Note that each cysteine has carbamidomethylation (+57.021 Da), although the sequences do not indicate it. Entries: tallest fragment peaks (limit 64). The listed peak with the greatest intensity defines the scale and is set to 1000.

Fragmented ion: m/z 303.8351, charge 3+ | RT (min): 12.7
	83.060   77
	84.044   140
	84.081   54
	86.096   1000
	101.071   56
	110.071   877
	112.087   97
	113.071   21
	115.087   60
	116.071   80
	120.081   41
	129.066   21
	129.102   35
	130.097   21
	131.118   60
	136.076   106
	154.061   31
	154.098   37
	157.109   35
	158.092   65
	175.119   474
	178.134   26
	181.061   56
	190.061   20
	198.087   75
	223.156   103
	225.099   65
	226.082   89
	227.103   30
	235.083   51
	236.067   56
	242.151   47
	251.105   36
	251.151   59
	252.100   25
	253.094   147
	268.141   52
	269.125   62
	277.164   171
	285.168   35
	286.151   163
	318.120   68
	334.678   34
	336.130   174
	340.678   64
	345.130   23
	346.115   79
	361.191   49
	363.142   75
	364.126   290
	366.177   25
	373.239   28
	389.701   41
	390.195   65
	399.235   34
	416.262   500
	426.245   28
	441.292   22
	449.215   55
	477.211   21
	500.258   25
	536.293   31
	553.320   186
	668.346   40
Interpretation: LQDHIQR - 0.90
Modified residues: none
Precursor mass error: +0.7 ppm
Explained intensity: 67%
Cleavages seen: 4 of 6
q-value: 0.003
Source protein: non-specific serine/threonine protein kinase (ROP24, S8F7P3)
Protein positions: 506-512
Organism: Toxoplasma gondii
Measured neutral mass: 908.483 Da
Order taken from the database: L1-Q2, I5-Q6
Peak identities:
	83.060   77 = ?
	84.044   140 = immonium Q-NH3
	84.081   54 = ?
	86.096   1000 = immonium L/I
	101.071   56 = immonium Q
	110.071   877 = immonium H
	112.087   97 = immonium R-NH3
	113.071   21 = ?
	115.087   60 = ?
	116.071   80 = ?
	120.081   41 = ?
	129.066   21 = ?
	129.102   35 = ?
	130.097   21 = ?
	131.118   60 = ?
	136.076   106 = ?
	154.061   31 = ?
	154.098   37 = ?
	157.109   35 = y1-H2O
	158.092   65 = y1-NH3
	175.119   474 = y1
	178.134   26 = ?
	181.061   56 = ?
	190.061   20 = ?
	198.087   75 = ?
	223.156   103 = internal HI-CO
	225.099   65 = internal DH-CO
	226.082   89 = ?
	227.103   30 = ?
	235.083   51 = ?
	236.067   56 = ?
	242.151   47 = b2
	251.105   36 = ?
	251.151   59 = internal HI
	252.100   25 = ?
	253.094   147 = internal DH
	268.141   52 = ?
	269.125   62 = ?
	277.164   171 = y4 2+
	285.168   35 = y2-H2O
	286.151   163 = y2-NH3
	318.120   68 = ?
	334.678   34 = y5 2+
	336.130   174 = ?
	340.678   64 = ?
	345.130   23 = ?
	346.115   79 = ?
	361.191   49 = ?
	363.142   75 = ?
	364.126   290 = ?
	366.177   25 = internal DHI
	373.239   28 = ?
	389.701   41 = y6-H2O 2+
	390.195   65 = y6-NH3 2+
	399.235   34 = y3-NH3
	416.262   500 = y3
	426.245   28 = ?
	441.292   22 = ?
	449.215   55 = ?
	477.211   21 = b4-NH3
	500.258   25 = ?
	536.293   31 = y4-NH3
	553.320   186 = y4
	668.346   40 = y5

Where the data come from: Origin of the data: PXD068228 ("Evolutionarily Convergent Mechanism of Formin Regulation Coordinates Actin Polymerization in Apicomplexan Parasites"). In terms of species, the sample is from Toxoplasma gondii ME49. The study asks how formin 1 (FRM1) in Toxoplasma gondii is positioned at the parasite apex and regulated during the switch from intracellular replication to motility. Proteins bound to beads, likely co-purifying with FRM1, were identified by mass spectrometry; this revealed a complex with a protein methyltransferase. Conditions of this sample: strain: ME49; extract: in-gel tryptic digest. Proteins were cut into peptides with trypsin. Spectra from Orbitrap Eclipse.